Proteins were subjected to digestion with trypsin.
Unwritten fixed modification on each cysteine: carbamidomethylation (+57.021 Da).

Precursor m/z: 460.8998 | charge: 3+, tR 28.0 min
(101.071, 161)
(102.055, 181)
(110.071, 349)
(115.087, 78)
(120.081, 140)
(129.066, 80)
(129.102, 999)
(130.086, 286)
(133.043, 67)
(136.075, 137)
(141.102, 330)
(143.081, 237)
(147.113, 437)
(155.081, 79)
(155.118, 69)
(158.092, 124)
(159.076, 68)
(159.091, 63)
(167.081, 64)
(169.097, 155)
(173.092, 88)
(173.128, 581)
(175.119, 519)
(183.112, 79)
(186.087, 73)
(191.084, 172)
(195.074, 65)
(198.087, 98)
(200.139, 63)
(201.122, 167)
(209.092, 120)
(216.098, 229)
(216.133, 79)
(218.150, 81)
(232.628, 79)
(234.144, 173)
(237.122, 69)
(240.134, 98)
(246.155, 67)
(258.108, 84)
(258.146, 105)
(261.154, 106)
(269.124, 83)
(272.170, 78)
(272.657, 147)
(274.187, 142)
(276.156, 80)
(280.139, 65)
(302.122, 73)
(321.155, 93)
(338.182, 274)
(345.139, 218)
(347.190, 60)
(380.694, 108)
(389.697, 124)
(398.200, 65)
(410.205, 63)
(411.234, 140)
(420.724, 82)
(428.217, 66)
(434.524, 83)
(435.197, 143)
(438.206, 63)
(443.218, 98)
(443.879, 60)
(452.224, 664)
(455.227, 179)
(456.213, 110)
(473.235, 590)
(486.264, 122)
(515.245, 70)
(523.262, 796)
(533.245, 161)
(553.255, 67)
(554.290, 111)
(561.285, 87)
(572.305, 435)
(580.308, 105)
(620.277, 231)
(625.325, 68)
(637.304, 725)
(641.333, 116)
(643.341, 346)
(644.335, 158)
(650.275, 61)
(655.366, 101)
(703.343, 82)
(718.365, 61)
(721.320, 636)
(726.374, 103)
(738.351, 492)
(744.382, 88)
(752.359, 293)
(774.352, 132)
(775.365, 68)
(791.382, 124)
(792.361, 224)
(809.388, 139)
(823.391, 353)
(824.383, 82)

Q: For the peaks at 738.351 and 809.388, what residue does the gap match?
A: The gap is 71.037, which matches alanine (A), residue mass 71.037.

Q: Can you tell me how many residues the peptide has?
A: Length: 12 residues.

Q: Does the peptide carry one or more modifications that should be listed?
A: None to report.

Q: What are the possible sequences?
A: KSQEVATNANYR (0.99)

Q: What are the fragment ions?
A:
175.119,y1
338.182,y2
452.224,y3
523.262,y4
637.304,y5
738.351,y6
809.388,y7
216.133,b2
473.235,b4
237.122,b4 2+
572.305,b5
643.341,b6
744.382,b7
158.092,y1-NH3
321.155,y2-NH3
435.197,y3-NH3
620.277,y5-NH3
721.320,y6-NH3
791.382,y7-H2O
792.361,y7-NH3
456.213,b4-NH3
554.290,b5-H2O
625.325,b6-H2O
726.374,b7-H2O
455.227,precursor-NH3 3+
155.081,int. AT-H2O
173.092,int. AT
186.087,int. NA
198.087,int. SQ-H2O
216.098,int. SQ
258.108,int. QE
345.139,int. SQE
101.071,immonium Q
102.055,immonium E
136.075,immonium Y